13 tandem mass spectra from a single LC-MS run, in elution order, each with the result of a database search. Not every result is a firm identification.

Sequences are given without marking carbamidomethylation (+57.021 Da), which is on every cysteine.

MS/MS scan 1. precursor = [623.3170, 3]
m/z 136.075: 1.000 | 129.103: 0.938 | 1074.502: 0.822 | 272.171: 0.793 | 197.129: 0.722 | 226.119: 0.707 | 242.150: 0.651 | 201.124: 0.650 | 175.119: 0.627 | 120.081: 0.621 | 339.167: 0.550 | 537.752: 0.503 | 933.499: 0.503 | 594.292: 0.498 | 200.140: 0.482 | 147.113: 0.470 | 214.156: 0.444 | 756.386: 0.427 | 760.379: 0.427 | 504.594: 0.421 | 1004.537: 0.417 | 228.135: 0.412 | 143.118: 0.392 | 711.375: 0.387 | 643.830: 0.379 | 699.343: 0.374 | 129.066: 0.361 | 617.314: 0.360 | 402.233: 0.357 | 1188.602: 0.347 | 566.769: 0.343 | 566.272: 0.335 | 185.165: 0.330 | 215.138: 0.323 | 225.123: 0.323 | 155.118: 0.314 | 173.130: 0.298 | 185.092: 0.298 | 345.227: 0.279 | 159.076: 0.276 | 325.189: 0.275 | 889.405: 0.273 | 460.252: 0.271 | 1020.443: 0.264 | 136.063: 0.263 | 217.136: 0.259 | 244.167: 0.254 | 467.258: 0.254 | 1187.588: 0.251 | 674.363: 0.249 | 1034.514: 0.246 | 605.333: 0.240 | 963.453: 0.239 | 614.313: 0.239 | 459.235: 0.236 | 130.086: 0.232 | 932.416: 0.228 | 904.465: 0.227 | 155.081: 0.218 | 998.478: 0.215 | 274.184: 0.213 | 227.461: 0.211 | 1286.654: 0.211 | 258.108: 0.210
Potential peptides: not identified

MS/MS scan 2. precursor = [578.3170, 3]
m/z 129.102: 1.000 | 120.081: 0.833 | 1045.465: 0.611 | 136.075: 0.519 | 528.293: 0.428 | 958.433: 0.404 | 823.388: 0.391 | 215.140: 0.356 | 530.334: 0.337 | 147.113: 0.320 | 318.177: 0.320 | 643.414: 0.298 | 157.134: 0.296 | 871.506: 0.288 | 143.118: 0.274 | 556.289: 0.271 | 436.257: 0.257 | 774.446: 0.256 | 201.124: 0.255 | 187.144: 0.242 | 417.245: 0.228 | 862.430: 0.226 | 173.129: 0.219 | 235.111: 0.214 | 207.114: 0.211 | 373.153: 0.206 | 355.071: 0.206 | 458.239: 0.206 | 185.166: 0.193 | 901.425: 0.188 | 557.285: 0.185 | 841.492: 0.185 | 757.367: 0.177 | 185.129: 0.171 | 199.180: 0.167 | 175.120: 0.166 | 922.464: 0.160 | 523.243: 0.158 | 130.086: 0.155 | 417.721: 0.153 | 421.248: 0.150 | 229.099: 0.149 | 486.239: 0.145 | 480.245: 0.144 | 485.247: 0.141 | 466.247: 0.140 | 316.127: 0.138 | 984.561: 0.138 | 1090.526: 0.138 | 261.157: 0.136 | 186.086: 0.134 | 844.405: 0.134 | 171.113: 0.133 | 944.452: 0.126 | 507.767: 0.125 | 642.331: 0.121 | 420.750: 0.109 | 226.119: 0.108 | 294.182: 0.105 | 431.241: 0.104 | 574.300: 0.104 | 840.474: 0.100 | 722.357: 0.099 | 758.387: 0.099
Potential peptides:
* VKDIEEFPMILVGNK at M+1, 99%
Peak identities: 120.081 = imm F; 129.102 = y1-H2O+; 130.086 = y1-NH3+; 147.113 = y1+; 261.157 = y2+; 318.177 = y3+; 417.245 = y4+; 436.257 = y8++; 530.334 = y5+; 643.414 = y6+; 844.405 = b7-NH3+; 871.506 = y8+

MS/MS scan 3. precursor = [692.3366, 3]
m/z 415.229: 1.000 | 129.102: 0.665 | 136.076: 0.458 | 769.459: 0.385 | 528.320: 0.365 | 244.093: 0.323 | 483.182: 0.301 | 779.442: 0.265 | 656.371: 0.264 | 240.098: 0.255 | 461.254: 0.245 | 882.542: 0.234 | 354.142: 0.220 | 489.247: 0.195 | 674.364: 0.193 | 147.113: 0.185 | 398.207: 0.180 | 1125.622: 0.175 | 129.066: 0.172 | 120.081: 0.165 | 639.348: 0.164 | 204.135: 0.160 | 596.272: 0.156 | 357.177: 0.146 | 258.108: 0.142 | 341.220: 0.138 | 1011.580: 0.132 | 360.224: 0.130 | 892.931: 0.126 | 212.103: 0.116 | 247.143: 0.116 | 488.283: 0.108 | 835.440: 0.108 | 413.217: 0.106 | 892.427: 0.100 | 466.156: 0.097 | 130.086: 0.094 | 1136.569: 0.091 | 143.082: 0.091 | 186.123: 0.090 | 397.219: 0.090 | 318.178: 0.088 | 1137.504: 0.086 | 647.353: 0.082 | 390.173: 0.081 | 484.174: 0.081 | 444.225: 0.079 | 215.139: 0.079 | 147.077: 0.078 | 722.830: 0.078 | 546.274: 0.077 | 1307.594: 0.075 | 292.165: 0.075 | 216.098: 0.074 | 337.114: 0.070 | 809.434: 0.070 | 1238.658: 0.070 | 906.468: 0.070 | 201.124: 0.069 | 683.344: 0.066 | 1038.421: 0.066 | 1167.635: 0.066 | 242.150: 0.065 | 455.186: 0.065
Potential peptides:
* KYPIEHGIVTNWDDMEK, 90%
Peak identities: 129.102 = y1-H2O+; 130.086 = y1-NH3+; 136.076 = imm Y; 147.113 = y1+; 292.165 = b2+; 390.173 = y3-NH3+; 413.217 = b7++; 722.830 = y12++; 892.427 = y15++; 892.931 = y15++ isotope; 1038.421 = y8+; 1307.594 = y11+

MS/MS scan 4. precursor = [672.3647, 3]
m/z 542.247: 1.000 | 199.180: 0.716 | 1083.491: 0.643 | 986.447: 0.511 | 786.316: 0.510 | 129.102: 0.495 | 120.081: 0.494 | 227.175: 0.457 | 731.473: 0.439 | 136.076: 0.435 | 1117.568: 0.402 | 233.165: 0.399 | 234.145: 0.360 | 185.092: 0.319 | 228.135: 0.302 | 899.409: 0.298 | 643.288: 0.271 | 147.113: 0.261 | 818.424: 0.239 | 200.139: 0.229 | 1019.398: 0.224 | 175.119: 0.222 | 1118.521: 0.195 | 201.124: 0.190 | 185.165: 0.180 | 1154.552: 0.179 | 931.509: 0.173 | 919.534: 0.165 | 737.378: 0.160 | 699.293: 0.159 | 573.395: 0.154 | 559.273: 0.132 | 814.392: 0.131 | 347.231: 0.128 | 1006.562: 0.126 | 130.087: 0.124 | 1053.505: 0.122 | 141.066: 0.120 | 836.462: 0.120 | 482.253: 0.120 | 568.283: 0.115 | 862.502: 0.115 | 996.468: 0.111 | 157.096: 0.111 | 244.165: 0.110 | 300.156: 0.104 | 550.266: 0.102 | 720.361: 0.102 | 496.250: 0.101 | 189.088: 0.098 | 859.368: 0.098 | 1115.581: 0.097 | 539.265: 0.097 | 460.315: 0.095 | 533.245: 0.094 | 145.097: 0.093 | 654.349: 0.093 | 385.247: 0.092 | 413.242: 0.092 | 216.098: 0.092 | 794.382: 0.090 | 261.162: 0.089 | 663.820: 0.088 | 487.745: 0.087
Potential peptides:
* QLTHSLGGGTGSGMGTLLISK, 40%
* QLTHSLGGGTGSGMGTLLLSK, 40%
* QITHSLGGGTGSGMGTLLISK, 10%
The I/L forms fit the peaks equally well.
Peak identities (top candidate): 129.102 = y1-H2O+; 130.087 = y1-NH3+; 147.113 = y1+; 234.145 = y2+; 347.231 = y3+; 460.315 = y4+; 496.250 = b11-H2O++; 550.266 = b5-NH3+; 568.283 = b13-H2O++; 573.395 = y5+; 720.361 = b7-NH3+; 731.473 = y7+; 862.502 = y8+; 919.534 = y9+; 1006.562 = y10+

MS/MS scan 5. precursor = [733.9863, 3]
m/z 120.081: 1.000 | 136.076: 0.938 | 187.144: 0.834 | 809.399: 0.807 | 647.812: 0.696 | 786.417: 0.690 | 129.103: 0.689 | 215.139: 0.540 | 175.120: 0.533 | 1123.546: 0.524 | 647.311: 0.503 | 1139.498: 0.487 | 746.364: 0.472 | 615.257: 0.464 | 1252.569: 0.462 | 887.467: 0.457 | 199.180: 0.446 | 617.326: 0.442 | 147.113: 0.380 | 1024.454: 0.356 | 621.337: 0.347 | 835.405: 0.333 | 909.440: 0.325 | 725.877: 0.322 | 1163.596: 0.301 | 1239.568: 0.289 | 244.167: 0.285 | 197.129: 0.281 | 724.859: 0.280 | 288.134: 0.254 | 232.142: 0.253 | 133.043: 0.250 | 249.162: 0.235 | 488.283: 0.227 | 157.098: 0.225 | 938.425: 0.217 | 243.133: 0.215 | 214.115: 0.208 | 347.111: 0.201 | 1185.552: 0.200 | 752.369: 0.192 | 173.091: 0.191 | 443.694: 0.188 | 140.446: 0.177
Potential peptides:
* CKGPGDPSNFDDYEEEALR at M+1, 85%
Peak identities: 120.081 = imm F; 133.043 = a1+; 136.076 = imm Y; 175.120 = y1+; 488.283 = y4+; 615.257 = b6+; 617.326 = y5+; 746.364 = y6+; 909.440 = y7+; 1024.454 = y8+; 1139.498 = y9+

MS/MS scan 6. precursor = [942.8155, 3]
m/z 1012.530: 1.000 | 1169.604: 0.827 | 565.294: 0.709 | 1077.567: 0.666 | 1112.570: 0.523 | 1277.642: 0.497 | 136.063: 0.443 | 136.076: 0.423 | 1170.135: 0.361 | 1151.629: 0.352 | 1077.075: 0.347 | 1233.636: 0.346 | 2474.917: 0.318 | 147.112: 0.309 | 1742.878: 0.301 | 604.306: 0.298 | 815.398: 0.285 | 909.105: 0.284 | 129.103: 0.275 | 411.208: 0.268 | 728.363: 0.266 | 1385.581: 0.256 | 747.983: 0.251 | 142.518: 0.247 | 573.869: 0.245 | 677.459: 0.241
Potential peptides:
* SGQSELAEPIAIRPTSETVMYPSYAK at M+1, 90%
Peak identities: 129.103 = y1-H2O+; 136.076 = imm Y; 147.112 = y1+; 565.294 = y5+; 728.363 = y6+; 815.398 = y14++; 1012.530 = y18++; 1112.570 = y20++; 1233.636 = y22++; 1742.878 = y15+

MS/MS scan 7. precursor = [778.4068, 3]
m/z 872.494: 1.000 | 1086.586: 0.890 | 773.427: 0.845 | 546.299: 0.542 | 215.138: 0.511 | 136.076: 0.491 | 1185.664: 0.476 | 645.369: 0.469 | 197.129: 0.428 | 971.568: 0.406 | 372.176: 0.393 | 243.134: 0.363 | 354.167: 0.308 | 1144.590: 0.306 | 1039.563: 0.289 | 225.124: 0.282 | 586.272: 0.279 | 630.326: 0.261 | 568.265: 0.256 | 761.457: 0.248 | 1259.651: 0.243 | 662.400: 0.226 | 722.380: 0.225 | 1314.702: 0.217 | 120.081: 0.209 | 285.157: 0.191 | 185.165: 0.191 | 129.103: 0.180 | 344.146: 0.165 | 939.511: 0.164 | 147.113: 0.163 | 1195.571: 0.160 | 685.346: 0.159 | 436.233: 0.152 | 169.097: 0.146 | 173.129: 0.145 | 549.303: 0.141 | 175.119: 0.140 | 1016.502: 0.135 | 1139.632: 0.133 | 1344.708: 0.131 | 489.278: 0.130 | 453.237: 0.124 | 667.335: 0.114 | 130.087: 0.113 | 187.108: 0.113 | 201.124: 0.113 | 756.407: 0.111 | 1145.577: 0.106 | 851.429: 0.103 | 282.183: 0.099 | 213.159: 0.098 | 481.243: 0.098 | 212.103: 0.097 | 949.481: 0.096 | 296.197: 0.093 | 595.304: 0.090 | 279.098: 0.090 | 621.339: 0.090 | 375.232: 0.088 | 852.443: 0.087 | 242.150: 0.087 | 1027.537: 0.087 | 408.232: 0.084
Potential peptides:
* GAHGIIIVYDVTDQETFNNVK, 90%
Peak identities: 120.081 = imm F; 129.103 = y1-H2O+; 130.087 = y1-NH3+; 136.076 = imm Y; 147.113 = y1+; 436.233 = b5+; 481.243 = y8-H2O++; 621.339 = y5+; 662.400 = b7+; 722.380 = y6+; 761.457 = b8+; 851.429 = y7+; 949.481 = y16++; 1039.563 = b10+; 1195.571 = y10+

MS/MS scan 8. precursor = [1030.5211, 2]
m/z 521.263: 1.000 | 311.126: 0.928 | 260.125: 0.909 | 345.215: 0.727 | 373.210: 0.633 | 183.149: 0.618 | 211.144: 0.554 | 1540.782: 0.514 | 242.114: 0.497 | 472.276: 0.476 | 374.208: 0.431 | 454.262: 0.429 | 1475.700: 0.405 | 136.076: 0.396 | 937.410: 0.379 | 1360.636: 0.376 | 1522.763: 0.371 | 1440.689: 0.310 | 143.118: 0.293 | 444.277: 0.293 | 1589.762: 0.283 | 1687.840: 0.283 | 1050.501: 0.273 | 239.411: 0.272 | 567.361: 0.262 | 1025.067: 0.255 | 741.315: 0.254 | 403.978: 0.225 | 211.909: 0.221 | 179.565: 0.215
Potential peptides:
* TTGIVLDSGDGVSHTVPIYE, 90%
Peak identities: 136.076 = imm Y; 183.149 = int PI-CO; 211.144 = int PI; 242.114 = b3-H2O+; 260.125 = b3+; 311.126 = y2+; 345.215 = a4+; 373.210 = b4+; 374.208 = int PIY; 454.262 = b5-H2O+; 472.276 = b5+; 521.263 = y4+; 567.361 = b6-H2O+; 1360.636 = y13+; 1440.689 = b15+; 1687.840 = y16+

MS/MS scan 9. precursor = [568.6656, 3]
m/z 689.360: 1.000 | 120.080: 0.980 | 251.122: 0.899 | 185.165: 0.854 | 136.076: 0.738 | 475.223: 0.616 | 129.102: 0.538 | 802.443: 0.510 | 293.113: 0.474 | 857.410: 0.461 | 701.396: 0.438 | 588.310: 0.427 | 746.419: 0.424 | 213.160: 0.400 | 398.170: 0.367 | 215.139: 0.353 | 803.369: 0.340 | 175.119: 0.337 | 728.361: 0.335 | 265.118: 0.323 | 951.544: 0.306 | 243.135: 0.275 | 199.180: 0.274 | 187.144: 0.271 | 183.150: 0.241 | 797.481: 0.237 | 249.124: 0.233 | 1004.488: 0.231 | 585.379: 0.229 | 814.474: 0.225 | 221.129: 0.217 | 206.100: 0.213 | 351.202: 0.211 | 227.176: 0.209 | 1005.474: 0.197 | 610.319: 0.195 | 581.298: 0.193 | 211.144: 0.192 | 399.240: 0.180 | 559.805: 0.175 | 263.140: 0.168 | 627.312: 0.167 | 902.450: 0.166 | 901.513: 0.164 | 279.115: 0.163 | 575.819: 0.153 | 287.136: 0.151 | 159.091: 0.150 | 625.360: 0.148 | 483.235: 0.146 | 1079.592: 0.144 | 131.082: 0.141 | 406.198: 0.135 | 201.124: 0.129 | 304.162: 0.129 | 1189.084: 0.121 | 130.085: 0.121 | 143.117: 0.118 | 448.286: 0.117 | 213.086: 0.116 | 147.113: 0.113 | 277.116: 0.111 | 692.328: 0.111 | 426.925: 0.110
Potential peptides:
* LVLEVAQHLGE[+14.0157]NIVR, 85%
Peak identities: 175.119 = y1+; 185.165 = a2+; 213.160 = b2+; 351.202 = y6++; 575.819 = y10++; 625.360 = y11++; 701.396 = y6+; 746.419 = y13++; 814.474 = y7+; 951.544 = y8+; 1079.592 = y9+

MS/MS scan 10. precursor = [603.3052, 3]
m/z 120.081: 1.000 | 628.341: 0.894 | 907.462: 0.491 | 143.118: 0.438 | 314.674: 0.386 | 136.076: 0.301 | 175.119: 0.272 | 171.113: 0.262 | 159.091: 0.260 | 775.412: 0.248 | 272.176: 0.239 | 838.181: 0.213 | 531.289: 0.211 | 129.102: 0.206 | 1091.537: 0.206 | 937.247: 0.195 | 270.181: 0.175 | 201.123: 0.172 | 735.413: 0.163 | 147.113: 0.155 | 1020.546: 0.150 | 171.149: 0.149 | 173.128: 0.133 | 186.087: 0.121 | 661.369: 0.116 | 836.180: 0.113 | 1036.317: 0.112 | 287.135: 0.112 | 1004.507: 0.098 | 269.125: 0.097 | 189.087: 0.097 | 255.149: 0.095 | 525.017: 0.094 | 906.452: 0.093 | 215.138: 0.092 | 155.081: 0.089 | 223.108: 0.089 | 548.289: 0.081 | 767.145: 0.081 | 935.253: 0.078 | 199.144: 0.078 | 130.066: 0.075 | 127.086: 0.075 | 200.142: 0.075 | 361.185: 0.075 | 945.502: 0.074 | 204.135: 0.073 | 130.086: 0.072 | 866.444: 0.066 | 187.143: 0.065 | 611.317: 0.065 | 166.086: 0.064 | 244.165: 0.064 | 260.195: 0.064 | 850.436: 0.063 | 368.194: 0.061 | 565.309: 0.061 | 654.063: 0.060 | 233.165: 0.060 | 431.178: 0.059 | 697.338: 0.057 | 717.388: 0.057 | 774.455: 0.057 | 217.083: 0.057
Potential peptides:
* ANTVLSGGTTMFPGIADR, 90%
Peak identities: 120.081 = imm F; 175.119 = y1+; 186.087 = b2+; 269.125 = b3-H2O+; 287.135 = b3+; 314.674 = y6++; 361.185 = y3+; 368.194 = b4-H2O+; 531.289 = y5+; 611.317 = y6-NH3+; 628.341 = y6+; 775.412 = y7+; 906.452 = y8+

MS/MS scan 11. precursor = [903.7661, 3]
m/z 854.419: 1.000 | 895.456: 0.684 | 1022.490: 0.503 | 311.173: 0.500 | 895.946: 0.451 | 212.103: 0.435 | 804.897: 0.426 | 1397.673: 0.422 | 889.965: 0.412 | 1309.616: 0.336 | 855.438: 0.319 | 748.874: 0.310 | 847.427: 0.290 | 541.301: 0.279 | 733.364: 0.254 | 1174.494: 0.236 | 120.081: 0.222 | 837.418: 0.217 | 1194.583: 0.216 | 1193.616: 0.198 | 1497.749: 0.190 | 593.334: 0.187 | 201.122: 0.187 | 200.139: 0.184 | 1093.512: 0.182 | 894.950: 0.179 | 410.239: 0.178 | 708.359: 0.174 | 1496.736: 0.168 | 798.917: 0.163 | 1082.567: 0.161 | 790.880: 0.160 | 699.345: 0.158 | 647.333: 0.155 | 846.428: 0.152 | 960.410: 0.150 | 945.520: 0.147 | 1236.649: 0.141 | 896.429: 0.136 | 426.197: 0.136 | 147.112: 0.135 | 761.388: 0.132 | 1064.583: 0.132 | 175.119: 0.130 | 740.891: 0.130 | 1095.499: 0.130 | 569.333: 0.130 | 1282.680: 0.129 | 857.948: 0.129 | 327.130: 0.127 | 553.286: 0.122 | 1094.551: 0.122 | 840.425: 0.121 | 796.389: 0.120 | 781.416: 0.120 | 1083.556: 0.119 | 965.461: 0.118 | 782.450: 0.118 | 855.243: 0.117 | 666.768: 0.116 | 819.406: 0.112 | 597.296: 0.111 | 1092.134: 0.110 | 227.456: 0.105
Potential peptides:
* TLKGEECQIDILDTAGQEDYAAIR, 90%
Peak identities: 175.119 = y1+; 593.334 = y5+; 708.359 = y6+; 819.406 = y7-H2O+; 837.418 = y7+; 965.461 = y8+; 1022.490 = y9+; 1093.512 = y10+; 1194.583 = y11+; 1309.616 = y12+; 1497.749 = b13-H2O+

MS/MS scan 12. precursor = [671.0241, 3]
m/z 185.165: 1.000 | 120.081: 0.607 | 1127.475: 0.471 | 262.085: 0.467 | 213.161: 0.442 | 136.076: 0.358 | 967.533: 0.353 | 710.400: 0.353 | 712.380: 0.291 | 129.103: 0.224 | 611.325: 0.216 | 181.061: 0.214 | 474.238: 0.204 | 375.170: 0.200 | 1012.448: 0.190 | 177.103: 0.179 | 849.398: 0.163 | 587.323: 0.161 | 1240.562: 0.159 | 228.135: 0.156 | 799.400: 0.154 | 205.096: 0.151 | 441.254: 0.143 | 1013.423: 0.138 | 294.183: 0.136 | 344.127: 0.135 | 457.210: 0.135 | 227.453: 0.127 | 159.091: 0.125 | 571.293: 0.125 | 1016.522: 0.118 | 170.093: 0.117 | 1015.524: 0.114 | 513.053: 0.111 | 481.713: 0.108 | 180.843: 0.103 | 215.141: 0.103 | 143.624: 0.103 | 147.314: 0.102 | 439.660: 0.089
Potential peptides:
* NM[+15.9949]IIVPEMIGSVVGVHNGK at M+1, 85%
Peak identities: 129.103 = y1-H2O+; 262.085 = b2+; 375.170 = b3+; 587.323 = b5+; 611.325 = y6+; 710.400 = y7+; 712.380 = y14++

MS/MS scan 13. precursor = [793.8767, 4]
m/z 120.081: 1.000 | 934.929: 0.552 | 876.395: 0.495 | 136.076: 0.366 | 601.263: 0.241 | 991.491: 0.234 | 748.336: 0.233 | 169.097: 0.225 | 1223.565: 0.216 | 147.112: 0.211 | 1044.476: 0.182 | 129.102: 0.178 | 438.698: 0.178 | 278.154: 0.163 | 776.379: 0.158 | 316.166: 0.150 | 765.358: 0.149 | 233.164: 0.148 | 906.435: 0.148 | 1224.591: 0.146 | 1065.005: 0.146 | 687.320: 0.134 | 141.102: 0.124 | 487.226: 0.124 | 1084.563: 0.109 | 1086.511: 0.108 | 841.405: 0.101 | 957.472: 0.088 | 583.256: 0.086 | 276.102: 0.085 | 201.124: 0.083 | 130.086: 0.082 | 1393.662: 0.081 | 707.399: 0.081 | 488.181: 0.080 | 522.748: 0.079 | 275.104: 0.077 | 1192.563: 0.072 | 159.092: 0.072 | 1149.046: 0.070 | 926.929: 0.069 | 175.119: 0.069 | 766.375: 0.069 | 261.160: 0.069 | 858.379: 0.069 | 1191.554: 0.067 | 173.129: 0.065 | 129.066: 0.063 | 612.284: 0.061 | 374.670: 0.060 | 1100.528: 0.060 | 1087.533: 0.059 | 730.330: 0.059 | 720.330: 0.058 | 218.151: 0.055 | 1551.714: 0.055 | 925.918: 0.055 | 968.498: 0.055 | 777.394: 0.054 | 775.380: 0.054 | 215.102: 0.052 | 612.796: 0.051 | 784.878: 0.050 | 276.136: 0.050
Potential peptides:
* CPEVLFQPSFVGM[+15.9949]EAAGIHETTYNSIMK, 85%
Peak identities: 120.081 = imm F; 129.102 = y1-H2O+; 130.086 = y1-NH3+; 136.076 = imm Y; 147.112 = y1+; 278.154 = y2+; 612.284 = y10++; 906.435 = y16++; 925.918 = y17-H2O++; 934.929 = y17++; 957.472 = y8+; 1086.511 = y9+; 1223.565 = y10+; 1393.662 = y12+

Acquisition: Proteomic comparison of mechanical injury-induced cysts and early stolons of the immortal jellyfish Turritopsis sp., focusing on extracellular signal sensing and translation initiation. Three biological replicates of each stage were analysed label-free. Proteolysis: trypsin. Precursors were fragmented using HCD; instrument: LTQ Orbitrap.